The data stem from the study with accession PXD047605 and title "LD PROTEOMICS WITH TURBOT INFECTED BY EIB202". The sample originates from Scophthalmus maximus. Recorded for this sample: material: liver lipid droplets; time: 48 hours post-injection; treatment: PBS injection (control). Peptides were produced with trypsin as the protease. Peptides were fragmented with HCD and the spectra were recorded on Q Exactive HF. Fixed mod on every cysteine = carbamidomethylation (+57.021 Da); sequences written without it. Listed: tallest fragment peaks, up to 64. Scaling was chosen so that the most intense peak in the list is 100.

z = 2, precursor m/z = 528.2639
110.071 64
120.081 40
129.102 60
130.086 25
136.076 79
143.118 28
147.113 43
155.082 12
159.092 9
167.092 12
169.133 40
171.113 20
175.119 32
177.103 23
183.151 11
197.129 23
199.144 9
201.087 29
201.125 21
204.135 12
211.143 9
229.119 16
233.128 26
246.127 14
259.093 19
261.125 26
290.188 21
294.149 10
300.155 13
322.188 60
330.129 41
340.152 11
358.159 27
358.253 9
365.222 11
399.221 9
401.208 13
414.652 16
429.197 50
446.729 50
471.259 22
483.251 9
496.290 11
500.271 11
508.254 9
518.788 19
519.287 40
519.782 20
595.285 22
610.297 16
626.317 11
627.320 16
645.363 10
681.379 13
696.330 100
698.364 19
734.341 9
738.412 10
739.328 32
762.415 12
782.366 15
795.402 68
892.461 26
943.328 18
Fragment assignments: 175.119 y1; 322.188 y2; 508.254 y4; 595.285 y5; 696.330 y6; 795.402 y7; 892.461 y8; 446.729 y8++; 261.125 b2; 734.341 b7; 340.152 y6-NH3++; 233.128 a2; 120.081 imm(F); 136.076 imm(Y)
Sequences that fit:
1. YPVTSADFR [0.99]
PTMs: none; Elemental formula: C48H70N12O15; Error: +4.6 ppm; Share of listed intensity explained: 35%; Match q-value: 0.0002; Measured neutral mass: 1054.513 Da; Residues the ladder does not order: A6-D7